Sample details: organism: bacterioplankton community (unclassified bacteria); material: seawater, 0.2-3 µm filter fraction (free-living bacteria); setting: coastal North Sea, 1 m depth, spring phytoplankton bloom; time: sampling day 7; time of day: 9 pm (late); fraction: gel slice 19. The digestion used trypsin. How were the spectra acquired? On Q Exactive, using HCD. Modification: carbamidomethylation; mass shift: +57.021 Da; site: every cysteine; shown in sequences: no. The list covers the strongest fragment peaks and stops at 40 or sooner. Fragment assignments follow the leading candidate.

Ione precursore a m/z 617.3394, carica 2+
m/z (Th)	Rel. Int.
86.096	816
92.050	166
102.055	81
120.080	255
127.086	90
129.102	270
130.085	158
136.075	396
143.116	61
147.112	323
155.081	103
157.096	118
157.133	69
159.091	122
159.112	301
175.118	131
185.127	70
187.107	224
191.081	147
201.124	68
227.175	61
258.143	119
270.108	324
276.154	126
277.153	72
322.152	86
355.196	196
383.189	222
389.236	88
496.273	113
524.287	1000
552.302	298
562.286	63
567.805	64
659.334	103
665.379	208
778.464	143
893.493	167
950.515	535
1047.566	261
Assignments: no ion series assigned
Interpretation: no confident match
Observed mass: 1232.664 Da